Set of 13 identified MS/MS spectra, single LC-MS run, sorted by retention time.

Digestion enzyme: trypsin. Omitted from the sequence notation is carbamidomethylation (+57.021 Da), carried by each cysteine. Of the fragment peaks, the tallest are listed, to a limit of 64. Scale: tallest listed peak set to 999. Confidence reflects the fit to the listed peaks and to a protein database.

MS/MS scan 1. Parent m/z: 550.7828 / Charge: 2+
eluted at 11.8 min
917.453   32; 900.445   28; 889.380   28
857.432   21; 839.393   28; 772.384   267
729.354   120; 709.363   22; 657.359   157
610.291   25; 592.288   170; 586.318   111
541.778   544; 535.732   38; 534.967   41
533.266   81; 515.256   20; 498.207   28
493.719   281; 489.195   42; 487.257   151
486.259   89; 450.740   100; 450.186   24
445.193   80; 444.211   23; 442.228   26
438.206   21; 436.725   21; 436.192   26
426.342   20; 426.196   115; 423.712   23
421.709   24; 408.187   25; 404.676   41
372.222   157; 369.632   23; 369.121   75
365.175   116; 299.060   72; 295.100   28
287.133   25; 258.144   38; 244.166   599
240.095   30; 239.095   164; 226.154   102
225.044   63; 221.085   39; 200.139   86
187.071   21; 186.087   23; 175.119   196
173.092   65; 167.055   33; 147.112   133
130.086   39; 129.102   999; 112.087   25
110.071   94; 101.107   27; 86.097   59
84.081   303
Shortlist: {"EAKDAVDGAPK": 0.99}
Elemental formula: C46H77N13O18; Bond coverage: 9 of 10
Peak labels: 129.102 = y1-H2O; 244.166 = y2; 541.778 = p-H2O++; 84.081 = imm. K-NH3; 772.384 = y8; 372.222 = y4; 657.359 = y7; 487.257 = y5; 147.112 = y1; 729.354 = b7; 365.175 = b7++; 426.196 = b4-H2O; 586.318 = y6; 226.154 = y2-H2O; 450.740 = y9++; 486.259 = y10++; 200.139 = int. AK; 173.092 = a2; 130.086 = y1-NH3; 839.393 = b9-H2O; 101.107 = imm. K; 442.228 = y9-NH3++; 444.211 = b4; 187.071 = int. DA

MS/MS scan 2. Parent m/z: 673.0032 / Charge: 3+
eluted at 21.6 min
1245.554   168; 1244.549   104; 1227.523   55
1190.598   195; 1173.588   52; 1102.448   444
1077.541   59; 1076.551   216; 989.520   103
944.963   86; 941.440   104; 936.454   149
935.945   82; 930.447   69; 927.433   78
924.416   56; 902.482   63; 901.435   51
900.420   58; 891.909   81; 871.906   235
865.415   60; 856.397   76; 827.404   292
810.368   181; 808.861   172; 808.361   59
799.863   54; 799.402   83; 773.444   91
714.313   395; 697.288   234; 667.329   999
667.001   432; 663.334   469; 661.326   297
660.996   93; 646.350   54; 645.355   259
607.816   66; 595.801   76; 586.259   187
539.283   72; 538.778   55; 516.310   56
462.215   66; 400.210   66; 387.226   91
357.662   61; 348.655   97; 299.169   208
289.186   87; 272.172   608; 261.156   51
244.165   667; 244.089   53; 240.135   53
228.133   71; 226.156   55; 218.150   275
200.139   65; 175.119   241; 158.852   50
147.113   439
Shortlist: {"QADRDQINSSEKENLAAK": 0.99}
Elemental formula: C81H137N27O33; Bond coverage: 14 of 17
Peak labels: 667.329 = p-NH3+++; 147.113 = y1; 667.001 = p-H2O+++; 714.313 = b6; 827.404 = b7; 218.150 = y2; 645.355 = y6; 697.288 = b6-NH3; 1076.551 = y10; 299.169 = int. NLA; 1190.598 = y11; 586.259 = b5; 810.368 = b7-NH3; 936.454 = y17-NH3++; 941.440 = b8; 1244.549 = b11; 989.520 = y9; 348.655 = b6-H2O++; 387.226 = y7++; 773.444 = y7; 289.186 = y3; 944.963 = y17++; 799.402 = a7; 935.945 = b17++; 891.909 = b16-NH3++; 927.433 = b17-NH3++; 595.801 = y11++; 856.397 = b15-NH3++; 539.283 = y10++ isotope; 228.133 = int. IN; 462.215 = b8-H2O++; 200.139 = y2-H2O; 902.482 = y8; 357.662 = b6++; 808.361 = b14++; 900.420 = b16++; 924.416 = b8-NH3; 516.310 = y5; 1227.523 = b11-NH3; 538.778 = y10++; 799.863 = b14-NH3++; 1173.588 = y11-NH3

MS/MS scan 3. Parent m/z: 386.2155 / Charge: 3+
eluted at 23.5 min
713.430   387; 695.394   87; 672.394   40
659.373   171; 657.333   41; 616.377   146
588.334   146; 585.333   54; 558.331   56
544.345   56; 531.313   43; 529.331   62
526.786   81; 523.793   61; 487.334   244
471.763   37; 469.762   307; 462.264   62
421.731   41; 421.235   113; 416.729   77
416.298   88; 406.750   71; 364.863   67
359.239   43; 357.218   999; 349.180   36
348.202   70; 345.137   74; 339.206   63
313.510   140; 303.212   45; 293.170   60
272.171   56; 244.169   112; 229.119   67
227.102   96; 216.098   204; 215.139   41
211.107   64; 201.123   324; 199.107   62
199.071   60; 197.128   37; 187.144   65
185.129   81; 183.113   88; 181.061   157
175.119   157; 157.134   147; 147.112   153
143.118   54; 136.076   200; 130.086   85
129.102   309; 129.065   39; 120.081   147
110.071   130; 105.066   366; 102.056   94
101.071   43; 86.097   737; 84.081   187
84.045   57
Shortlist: {"SQEVPEAIRK": 0.99}
Elemental formula: C49H85N15O17; Bond coverage: 8 of 9
Peak labels: 357.218 = y6++; 86.097 = imm. L/I; 713.430 = y6; 201.123 = int. EV-CO; 129.102 = y1-H2O; 487.334 = y4; 216.098 = b2; 84.081 = imm. K-NH3; 147.112 = y1; 157.134 = int. AI-CO; 616.377 = y5; 244.169 = y4++; 227.102 = int. PE; 102.056 = imm. E; 416.298 = y3; 130.086 = y1-NH3; 185.129 = int. AI; 526.786 = y9-NH3++; 345.137 = b3; 406.750 = y7++; 229.119 = int. EV; 211.107 = int. EV-H2O; 462.264 = y8-H2O++; 199.107 = int. PE-CO; 199.071 = b2-NH3; 84.045 = imm. E-H2O; 303.212 = y2; 101.071 = imm. Q; 197.128 = int. VP

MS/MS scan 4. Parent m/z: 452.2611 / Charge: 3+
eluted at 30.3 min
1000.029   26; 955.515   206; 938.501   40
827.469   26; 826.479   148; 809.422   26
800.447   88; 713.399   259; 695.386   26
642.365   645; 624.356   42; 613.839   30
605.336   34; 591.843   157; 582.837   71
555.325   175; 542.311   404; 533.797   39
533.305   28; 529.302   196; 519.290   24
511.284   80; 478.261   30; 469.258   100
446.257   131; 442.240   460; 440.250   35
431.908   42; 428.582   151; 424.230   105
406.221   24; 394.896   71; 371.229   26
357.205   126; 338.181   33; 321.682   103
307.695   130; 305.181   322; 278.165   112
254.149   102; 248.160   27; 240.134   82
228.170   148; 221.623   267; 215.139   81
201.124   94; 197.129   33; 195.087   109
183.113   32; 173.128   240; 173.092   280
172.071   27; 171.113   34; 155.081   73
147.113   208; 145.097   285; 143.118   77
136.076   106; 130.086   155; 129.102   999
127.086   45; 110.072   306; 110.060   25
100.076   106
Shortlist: {"ATVKELASLHGTK": 0.99}
Elemental formula: C59H103N17O19; Bond coverage: 12 of 12
Peak labels: 129.102 = y1-H2O; 642.365 = y6; 442.240 = y4; 542.311 = y10++; 305.181 = y3; 110.072 = imm. H; 145.097 = a2; 173.092 = b2; 221.623 = y4++; 713.399 = y7; 173.128 = int. TV-CO; 147.113 = y1; 955.515 = y9; 529.302 = b5; 555.325 = y5; 591.843 = y11++; 130.086 = y1-NH3; 428.582 = y12+++; 228.170 = int. VK; 826.479 = y8; 446.257 = p-H2O+++; 357.205 = y7++; 278.165 = y5++; 195.087 = int. HG; 424.230 = y4-H2O; 321.682 = y6++; 254.149 = b3-H2O; 469.258 = y9-H2O++; 201.124 = int. TV; 800.447 = b8; 511.284 = b5-H2O; 155.081 = b2-H2O; 582.837 = y11-H2O++; 394.896 = y11+++; 624.356 = y6-H2O; 938.501 = y9-NH3; 533.797 = y10-NH3++; 338.181 = int. SLH; 183.113 = int. TV-H2O; 478.261 = y9++; 533.305 = y10-H2O++; 248.160 = y2; 371.229 = int. KEL; 695.386 = y7-H2O

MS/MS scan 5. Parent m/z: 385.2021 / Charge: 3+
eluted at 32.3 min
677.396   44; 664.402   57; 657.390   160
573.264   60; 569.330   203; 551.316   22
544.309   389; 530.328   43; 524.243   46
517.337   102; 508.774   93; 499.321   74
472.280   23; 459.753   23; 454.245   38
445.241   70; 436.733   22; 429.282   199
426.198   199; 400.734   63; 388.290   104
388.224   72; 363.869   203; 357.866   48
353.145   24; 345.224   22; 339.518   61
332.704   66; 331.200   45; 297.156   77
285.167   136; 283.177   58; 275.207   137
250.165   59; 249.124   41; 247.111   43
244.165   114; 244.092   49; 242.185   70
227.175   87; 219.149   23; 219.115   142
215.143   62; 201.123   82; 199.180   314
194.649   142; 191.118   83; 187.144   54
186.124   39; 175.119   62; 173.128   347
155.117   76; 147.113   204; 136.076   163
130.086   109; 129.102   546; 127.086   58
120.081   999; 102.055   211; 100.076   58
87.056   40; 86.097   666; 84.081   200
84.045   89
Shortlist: {"M(+15.99)VNEFEIKK": 0.99}
Elemental formula: C51H84N12O16S; Bond coverage: 6 of 8
Peak labels: 120.081 = imm. F; 86.097 = imm. L/I; 129.102 = y1-H2O; 102.055 = imm. E; 147.113 = y1; 363.869 = p-CH4SO+++; 84.081 = imm. K-NH3; 426.198 = b4-CH4SO; 194.649 = y3++; 219.115 = a2; 275.207 = y2; 130.086 = y1-NH3; 388.290 = y3; 517.337 = y4; 84.045 = imm. E-H2O; 297.156 = b3-CH4SO; 499.321 = y4-H2O; 388.224 = y6-H2O++; 445.241 = y7-H2O++; 332.704 = y5++; 573.264 = b5-CH4SO; 250.165 = y4-H2O++; 664.402 = y5; 247.111 = b2; 87.056 = imm. N; 454.245 = y7++

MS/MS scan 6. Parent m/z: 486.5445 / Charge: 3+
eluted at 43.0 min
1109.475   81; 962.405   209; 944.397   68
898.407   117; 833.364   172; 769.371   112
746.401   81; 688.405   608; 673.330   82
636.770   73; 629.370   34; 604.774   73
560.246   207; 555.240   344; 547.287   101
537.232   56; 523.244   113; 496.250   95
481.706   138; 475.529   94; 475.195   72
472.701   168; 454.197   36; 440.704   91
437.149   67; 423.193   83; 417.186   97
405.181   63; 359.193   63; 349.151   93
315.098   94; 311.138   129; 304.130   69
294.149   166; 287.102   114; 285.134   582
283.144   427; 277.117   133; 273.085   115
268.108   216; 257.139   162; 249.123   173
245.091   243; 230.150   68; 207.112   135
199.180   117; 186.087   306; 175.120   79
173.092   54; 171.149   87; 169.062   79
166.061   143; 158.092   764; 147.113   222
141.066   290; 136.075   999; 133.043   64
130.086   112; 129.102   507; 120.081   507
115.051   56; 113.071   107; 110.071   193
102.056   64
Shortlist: {"NAYFECIHEM(+15.99)K": 0.99}
Elemental formula: C63H92N16O20S2; Bond coverage: 9 of 10
Peak labels: 136.075 = imm. Y; 158.092 = a2; 120.081 = imm. F; 129.102 = y1-H2O; 283.144 = int. YF-CO; 555.240 = y8++; 186.087 = b2; 147.113 = y1; 962.405 = y7; 560.246 = y4; 110.071 = imm. H; 833.364 = y6; 472.701 = y7-H2O++; 294.149 = y2; 481.706 = y7++; 277.117 = y2-NH3; 311.138 = int. YF; 898.407 = y7-CH4SO; 523.244 = y8-CH4SO++; 130.086 = y1-NH3; 417.186 = y6++; 496.250 = y4-CH4SO; 349.151 = b3; 423.193 = y3; 673.330 = y5; 1109.475 = y8; 169.062 = b2-NH3; 604.774 = y9-CH4SO++; 636.770 = y9++; 944.397 = y7-H2O; 230.150 = y2-CH4SO; 437.149 = int. FEC; 133.043 = imm. C(cam); 102.056 = imm. E; 405.181 = y3-H2O; 359.193 = y3-CH4SO

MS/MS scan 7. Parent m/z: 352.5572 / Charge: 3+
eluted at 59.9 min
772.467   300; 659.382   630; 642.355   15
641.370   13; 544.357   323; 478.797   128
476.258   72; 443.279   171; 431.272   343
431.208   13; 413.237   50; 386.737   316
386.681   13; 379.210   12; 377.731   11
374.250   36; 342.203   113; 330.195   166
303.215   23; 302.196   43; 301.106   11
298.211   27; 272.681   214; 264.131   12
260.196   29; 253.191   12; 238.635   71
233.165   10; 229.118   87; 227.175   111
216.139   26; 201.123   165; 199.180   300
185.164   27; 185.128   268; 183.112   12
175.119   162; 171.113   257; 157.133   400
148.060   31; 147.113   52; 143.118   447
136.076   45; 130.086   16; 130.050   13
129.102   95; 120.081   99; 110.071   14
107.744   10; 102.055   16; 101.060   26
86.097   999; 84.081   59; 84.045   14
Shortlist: {"VALLDLGAKR": 0.99}
Elemental formula: C47H86N14O13; Bond coverage: 9 of 9
Peak labels: 86.097 = imm. L/I; 659.382 = y6; 143.118 = a2; 157.133 = int. AL-CO; 431.272 = y4; 544.357 = y5; 386.737 = y7++; 772.467 = y7; 199.180 = int. LL-CO; 185.128 = int. AL; 171.113 = b2; 272.681 = y5++; 443.279 = y8++; 330.195 = y6++; 201.123 = int. LD-CO; 175.119 = y1; 478.797 = y9++; 342.203 = int. LLD; 227.175 = int. LL; 229.118 = int. LD; 84.081 = imm. K-NH3; 413.237 = int. ALLD; 374.250 = y3; 298.211 = int. ALL; 216.139 = y4++; 303.215 = y2; 642.355 = y6-NH3; 641.370 = y6-H2O; 377.731 = y7-H2O++

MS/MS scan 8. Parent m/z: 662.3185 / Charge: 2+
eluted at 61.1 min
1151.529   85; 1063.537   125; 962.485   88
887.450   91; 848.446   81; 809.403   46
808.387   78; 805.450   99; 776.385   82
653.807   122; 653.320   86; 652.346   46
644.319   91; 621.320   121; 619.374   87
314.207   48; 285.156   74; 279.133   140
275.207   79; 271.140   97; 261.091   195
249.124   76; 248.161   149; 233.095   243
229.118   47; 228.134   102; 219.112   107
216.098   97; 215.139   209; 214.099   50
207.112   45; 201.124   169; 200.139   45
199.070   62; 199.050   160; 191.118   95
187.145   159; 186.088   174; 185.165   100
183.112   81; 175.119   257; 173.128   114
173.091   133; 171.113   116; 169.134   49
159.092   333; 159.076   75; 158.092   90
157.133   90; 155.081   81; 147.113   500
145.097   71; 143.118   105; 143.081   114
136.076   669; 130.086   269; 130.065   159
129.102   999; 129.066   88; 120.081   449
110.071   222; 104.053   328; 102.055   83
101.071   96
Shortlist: {"METNNIEMITK": 0.99}
Elemental formula: C54H94N14O20S2; Bond coverage: 6 of 10
Peak labels: 129.102 = y1-H2O; 147.113 = y1; 104.053 = imm. M; 130.086 = y1-NH3; 233.095 = a2; 261.091 = b2; 248.161 = y2; 1063.537 = y9; 653.807 = p-NH3++; 621.320 = y5; 962.485 = y8; 653.320 = p-H2O++; 102.055 = imm. E; 848.446 = y7

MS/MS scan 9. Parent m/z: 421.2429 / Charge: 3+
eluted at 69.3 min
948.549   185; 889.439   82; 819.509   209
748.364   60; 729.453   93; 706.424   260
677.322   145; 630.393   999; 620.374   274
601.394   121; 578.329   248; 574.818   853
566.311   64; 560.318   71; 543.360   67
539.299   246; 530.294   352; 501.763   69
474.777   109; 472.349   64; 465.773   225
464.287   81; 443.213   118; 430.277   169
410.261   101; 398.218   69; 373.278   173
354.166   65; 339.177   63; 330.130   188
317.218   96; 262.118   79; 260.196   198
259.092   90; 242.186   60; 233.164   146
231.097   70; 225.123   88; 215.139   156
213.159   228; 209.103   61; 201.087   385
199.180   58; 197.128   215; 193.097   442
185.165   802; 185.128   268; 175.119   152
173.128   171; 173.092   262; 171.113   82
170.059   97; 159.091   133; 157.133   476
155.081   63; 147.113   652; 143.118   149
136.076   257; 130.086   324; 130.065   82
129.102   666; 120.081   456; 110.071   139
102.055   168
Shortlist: {"LAEELKNFGIK": 0.99}
Elemental formula: C58H96N14O17; Bond coverage: 10 of 10
Peak labels: 574.818 = y10++; 129.102 = y1-H2O; 147.113 = y1; 157.133 = a2; 120.081 = imm. F; 201.087 = int. AE; 530.294 = y9-H2O++; 130.086 = y1-NH3; 185.128 = b2; 173.092 = int. AE-CO; 706.424 = y6; 578.329 = y5; 539.299 = y9++; 465.773 = y8-H2O++; 819.509 = y7; 260.196 = y2; 330.130 = int. AEE; 948.549 = y8; 102.055 = imm. E; 143.118 = int. GI-CO; 443.213 = b4; 474.777 = y8++; 410.261 = y7++; 317.218 = y3; 259.092 = int. EE; 171.113 = int. GI; 464.287 = y4; 262.118 = int. NF; 231.097 = int. EE-CO; 501.763 = b9++; 566.311 = y10-NH3++; 242.186 = y2-H2O

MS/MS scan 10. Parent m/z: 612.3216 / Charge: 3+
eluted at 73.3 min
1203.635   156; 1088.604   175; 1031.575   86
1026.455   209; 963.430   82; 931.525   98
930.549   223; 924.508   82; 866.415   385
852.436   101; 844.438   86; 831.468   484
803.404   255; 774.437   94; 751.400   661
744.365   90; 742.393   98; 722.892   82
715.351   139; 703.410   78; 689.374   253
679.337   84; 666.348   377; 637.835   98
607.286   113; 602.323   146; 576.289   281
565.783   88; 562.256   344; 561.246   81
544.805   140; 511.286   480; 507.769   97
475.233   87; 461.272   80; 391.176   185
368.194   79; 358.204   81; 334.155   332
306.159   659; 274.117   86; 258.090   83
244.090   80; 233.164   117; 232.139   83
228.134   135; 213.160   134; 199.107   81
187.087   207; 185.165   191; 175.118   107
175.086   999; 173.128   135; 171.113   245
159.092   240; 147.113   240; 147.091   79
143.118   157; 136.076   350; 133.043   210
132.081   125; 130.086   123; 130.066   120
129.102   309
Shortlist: {"FWGLGADGTVGANKNSIK": 0.99}
Elemental formula: C82H127N23O25; Bond coverage: 14 of 17
Peak labels: 751.400 = y16++; 306.159 = a2; 831.468 = y8; 666.348 = y14++; 334.155 = b2; 129.102 = y1-H2O; 147.113 = y1; 159.092 = imm. W; 930.549 = y9; 391.176 = b3; 1088.604 = y11; 1203.635 = y12; 602.323 = y12++; 544.805 = y11++; 228.134 = int. GLG; 130.086 = y1-NH3; 742.393 = y16-H2O++; 637.835 = y13++; 774.437 = y7; 844.438 = y17++; 1031.575 = y10; 679.337 = b14-NH3++; 722.892 = y15++; 461.272 = y4; 703.410 = y6

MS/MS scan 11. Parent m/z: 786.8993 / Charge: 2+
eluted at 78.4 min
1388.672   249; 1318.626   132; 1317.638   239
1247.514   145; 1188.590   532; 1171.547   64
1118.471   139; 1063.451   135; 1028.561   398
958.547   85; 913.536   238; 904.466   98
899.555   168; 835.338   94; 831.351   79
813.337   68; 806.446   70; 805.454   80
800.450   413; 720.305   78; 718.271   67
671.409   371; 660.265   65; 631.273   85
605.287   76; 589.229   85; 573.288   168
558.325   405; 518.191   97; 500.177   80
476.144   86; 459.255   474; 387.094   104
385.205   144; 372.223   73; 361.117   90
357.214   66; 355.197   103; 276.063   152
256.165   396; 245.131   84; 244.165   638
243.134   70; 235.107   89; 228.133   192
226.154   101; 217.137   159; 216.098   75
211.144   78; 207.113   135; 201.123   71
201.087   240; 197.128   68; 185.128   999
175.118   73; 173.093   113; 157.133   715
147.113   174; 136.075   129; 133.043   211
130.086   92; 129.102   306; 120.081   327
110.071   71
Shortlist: {"ALAECDLEIVSQPK": 0.99}
Elemental formula: C67H113N17O24S; Bond coverage: 12 of 13
Peak labels: 185.128 = b2; 157.133 = a2; 244.165 = y2; 1188.590 = y10; 459.255 = y4; 800.450 = y7; 558.325 = y5; 1028.561 = y9; 256.165 = b3; 671.409 = y6; 129.102 = y1-H2O; 1388.672 = y12; 201.087 = int. AE; 1317.638 = y11; 913.536 = y8; 133.043 = imm. C(cam); 147.113 = y1; 276.063 = int. CD; 385.205 = b4; 173.093 = int. AE-CO; 355.197 = y3-NH3; 226.154 = y2-H2O; 518.191 = int. ECDL; 130.086 = y1-NH3; 361.117 = int. AEC; 476.144 = int. AECD; 216.098 = int. SQ; 372.223 = y3; 243.134 = int. LE; 357.214 = a4; 660.265 = b6

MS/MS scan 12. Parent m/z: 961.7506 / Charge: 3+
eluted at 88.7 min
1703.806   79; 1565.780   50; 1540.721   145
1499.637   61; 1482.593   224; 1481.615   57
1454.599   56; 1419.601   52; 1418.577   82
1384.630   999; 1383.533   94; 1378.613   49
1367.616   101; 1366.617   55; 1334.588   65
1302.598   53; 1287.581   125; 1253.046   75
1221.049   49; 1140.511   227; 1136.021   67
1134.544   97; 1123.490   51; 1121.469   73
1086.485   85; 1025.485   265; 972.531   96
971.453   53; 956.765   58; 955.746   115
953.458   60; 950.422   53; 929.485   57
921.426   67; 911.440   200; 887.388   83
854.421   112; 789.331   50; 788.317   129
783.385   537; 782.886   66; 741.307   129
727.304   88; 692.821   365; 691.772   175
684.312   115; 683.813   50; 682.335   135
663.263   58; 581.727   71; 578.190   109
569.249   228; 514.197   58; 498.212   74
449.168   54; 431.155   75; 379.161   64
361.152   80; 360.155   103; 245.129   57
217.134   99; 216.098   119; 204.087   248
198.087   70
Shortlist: {"QSYSM(+15.99)VDDTHYGVPFDNGATIACYR": 0.99}
Elemental formula: C124H179N33O43S2; Bond coverage: 17 of 24
Peak labels: 1384.630 = y12; 783.385 = y6; 692.821 = y12++; 1025.485 = y9; 569.249 = y4; 1140.511 = y10; 1482.593 = b13-NH3; 911.440 = y8; 691.772 = b12-H2O++; 1540.721 = y14; 682.335 = y5; 741.307 = b13-H2O++; 1287.581 = y11; 216.098 = b2; 684.312 = y12-NH3++; 955.746 = p-H2O+++; 854.421 = y7; 360.155 = int. PFD; 1367.616 = y12-NH3; 217.134 = int. PF-CO; 1383.533 = b12-NH3; 1086.485 = y19++; 361.152 = b3-H2O; 1703.806 = y15; 1253.046 = y22++; 498.212 = y3; 581.727 = b10-H2O++; 198.087 = b2-H2O; 1136.021 = y20++; 1334.588 = y23++; 379.161 = b3; 663.263 = b11-H2O++; 1481.615 = b13-H2O; 245.129 = int. PF; 1366.617 = y12-H2O; 449.168 = b4-NH3; 971.453 = y17++; 1123.490 = y10-NH3; 683.813 = y12-H2O++; 1221.049 = y22-CH4SO++

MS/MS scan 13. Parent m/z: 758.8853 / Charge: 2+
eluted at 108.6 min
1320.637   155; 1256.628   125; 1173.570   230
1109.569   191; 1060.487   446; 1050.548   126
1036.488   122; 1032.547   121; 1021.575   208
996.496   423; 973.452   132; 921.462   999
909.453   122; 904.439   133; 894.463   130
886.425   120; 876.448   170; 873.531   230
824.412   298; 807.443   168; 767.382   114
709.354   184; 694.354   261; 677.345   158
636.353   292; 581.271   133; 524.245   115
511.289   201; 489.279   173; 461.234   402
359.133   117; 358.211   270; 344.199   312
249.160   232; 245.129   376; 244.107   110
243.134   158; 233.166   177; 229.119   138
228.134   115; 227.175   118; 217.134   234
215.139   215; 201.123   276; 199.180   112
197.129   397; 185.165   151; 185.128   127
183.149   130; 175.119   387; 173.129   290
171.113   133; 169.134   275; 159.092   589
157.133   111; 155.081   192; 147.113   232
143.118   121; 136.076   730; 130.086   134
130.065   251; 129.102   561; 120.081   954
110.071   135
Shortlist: {"VPFISSFAM(+15.99)FAAGR": 0.99}
Elemental formula: C71H105N17O18S; Bond coverage: 8 of 13
Peak labels: 120.081 = imm. F; 1060.487 = y10; 996.496 = b9; 197.129 = b2; 175.119 = y1; 344.199 = b3; 169.134 = a2; 358.211 = int. PFI; 1173.570 = y11; 1109.569 = y11-CH4SO; 709.354 = y13++; 1320.637 = y12; 973.452 = y9; 909.453 = y9-CH4SO; 886.425 = y8